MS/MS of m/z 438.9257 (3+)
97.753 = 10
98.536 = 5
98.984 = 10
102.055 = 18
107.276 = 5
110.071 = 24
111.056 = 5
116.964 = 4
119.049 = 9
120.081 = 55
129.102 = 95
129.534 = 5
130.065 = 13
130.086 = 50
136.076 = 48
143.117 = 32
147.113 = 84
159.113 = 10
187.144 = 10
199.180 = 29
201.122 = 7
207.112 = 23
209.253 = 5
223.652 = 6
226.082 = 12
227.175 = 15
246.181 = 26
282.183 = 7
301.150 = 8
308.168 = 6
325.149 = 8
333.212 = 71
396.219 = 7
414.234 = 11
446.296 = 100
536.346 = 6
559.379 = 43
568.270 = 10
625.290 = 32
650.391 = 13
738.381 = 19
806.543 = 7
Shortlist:
1. ENVKDGLLISVK, almost certain, 99%
PTMs: none | Mass error: -0.1 ppm | Protein's organism: Flavobacterium johnsoniae | Cleavage: one end was not made by the enzyme | Residues whose order the peaks leave open: E1-N2, V3-L7
Annotated peaks:
  102.055 a1
  129.102 y1-H2O
  130.086 y1-NH3
  147.113 y1
  199.180 int. LL-CO
  201.122 int. IS
  223.652 y4++
  226.082 b2-H2O
  227.175 int. LL
  246.181 y2
  301.150 int. KDG
  325.149 b3-H2O
  333.212 y3
  414.234 int. KDGL
  446.296 y4
  536.346 y10++
  559.379 y5
  568.270 b5-H2O
  625.290 b6-H2O
  738.381 b7-H2O

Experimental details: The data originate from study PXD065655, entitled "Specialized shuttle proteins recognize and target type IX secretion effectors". The sample derives from Flavobacterium johnsoniae. Recorded for this sample: strain: CJ1827 (streptomycin-resistant derivative of ATCC 17061); material: cell lysate; medium: Casitone Yeast Extract (CYE); extract: anti-GFP co-immunoprecipitation after DSSO cross-linking. Cleaved with trypsin. Recorded on Q Exactive Plus. Where isotope peaks gave a fragment's charge, it was converted to its singly charged m/z.